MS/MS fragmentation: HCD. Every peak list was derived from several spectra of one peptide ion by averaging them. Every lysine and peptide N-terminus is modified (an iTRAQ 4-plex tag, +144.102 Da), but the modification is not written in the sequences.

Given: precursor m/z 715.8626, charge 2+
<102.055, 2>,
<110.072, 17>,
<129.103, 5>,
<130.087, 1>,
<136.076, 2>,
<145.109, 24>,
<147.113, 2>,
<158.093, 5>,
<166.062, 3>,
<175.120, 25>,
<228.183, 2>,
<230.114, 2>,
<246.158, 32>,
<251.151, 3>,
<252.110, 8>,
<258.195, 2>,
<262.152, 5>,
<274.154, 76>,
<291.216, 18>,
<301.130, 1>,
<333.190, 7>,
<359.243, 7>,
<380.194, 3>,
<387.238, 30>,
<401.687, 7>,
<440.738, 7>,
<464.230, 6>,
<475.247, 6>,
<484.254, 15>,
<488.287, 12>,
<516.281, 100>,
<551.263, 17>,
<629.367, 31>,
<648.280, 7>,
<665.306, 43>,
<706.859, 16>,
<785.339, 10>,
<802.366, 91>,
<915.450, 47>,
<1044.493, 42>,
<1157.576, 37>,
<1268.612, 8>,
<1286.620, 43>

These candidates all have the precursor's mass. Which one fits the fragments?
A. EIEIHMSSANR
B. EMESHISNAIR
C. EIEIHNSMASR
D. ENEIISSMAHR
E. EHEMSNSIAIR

Choice C, EIEIHNSMASR.

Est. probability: 0.99
Annotated peaks: 102.055 Imm-E, 110.072 Imm-H, 145.109 intact tag, 158.093 y1-NH3, 175.120 y1, 246.158 a1, 251.151 internal IH, 252.110 internal HN, 262.152 y2, 274.154 b1, 333.190 y3, 359.243 a2, 380.194 internal EIH, 387.238 b2, 401.687 y7++, 440.738 b6++, 464.230 y4, 475.247 b7-H2O++, 484.254 b7++, 488.287 a3, 516.281 b3, 551.263 y5, 629.367 b4, 648.280 y6-NH3, 665.306 y6, 706.859 prec-H2O++, 785.339 y7-NH3, 802.366 y7, 915.450 y8, 1044.493 y9, 1157.576 y10